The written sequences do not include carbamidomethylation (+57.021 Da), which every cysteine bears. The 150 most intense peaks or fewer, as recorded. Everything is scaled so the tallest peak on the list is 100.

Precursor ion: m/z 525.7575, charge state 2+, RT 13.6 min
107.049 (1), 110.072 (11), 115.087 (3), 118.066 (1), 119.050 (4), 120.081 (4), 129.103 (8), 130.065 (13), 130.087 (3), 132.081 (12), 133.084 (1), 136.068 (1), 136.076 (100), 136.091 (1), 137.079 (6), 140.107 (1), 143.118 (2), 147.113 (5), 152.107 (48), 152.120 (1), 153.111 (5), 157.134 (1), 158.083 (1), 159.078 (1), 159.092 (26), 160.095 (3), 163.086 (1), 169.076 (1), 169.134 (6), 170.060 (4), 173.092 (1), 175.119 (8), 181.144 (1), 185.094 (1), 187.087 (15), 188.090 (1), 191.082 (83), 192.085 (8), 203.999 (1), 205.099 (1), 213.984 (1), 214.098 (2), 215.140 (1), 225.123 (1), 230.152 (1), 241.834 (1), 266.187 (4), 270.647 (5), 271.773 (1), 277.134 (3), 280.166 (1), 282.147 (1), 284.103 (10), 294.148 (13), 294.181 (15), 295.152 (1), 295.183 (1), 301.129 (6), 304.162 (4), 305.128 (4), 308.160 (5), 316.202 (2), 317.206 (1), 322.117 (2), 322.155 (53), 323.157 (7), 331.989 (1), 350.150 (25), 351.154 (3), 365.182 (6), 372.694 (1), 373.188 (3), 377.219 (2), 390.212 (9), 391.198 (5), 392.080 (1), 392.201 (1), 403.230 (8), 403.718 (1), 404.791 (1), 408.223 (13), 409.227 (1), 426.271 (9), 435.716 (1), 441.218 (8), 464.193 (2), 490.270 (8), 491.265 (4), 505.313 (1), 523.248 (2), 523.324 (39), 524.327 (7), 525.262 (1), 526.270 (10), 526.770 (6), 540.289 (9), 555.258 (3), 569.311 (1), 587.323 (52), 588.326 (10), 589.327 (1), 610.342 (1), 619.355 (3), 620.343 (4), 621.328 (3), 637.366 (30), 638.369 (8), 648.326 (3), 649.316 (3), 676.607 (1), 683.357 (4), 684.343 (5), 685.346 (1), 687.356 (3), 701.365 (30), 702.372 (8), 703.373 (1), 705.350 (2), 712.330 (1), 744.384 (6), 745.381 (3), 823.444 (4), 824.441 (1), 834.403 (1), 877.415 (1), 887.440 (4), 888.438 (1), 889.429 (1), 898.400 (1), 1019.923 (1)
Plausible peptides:
1. YWNPK(cr)M(ox)K, probability 90%
Modified residues: crotonylation on K5 and oxidation on M6
Theoretical neutral mass: 1049.5004 Da
Cleavages seen: 6 of 6
Organism: Escherichia coli
Observed mass: 1049.500 Da
Residues whose order the peaks leave open: none
Fragment annotation: 129.10 [y1-18] | 130.09 [y1-17] | 136.08 [Y immonium] | 137.08 [Y immonium 13C] | 147.11 [y1] | 159.09 [W immonium] | 160.10 [W immonium 13C] | 230.15 [y2-64] | 266.19 [PK(cr)-28 internal] | 294.15 [y2] | 294.18 [PK(cr) internal] | 295.15 [y2 13C] | 295.18 [PK(cr) internal 13C] | 301.13 [WN internal] | 322.16 [a2] | 323.16 [a2 13C] | 350.15 [b2] | 351.15 [b2 13C] | 408.22 [NPK(cr) internal] | 409.23 [NPK(cr) internal 13C] | 426.27 [y3-64] | 435.72 [y6-17^2] | 441.22 [PK(cr)M(ox) internal] | 464.19 [b3] | 490.27 [y3] | 523.32 [y4-64] | 524.33 [y4-64 13C] | 555.26 [NPK(cr)M(ox) internal] | 569.31 [y4-18] | 587.32 [y4] | 588.33 [y4 13C] | 589.33 [y4 13C2] | 637.37 [y5-64] | 638.37 [y5-64 13C] | 684.34 [y5-17] | 685.35 [y5-17 13C] | 701.37 [y5] | 702.37 [y5 13C] | 703.37 [y5 13C2] | 823.44 [y6-64] | 824.44 [y6-64 13C] | 887.44 [y6] | 888.44 [y6 13C]

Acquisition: Organism of origin: Escherichia coli. The study asks whether lysine crotonylation occurs in Escherichia coli and how the crotonyltransferase YjgM affects polymyxin resistance through crotonylation of PmrA. Crotonylated peptides were enriched from whole-cell protein digests and analysed by LC-MS/MS. Only one wild-type run is deposited here. The sample: material: whole-cell protein; genotype: wild type; extract: crotonyl-lysine peptide enrichment. Proteins were subjected to digestion with trypsin. Instrument: Q Exactive (fragmentation by HCD).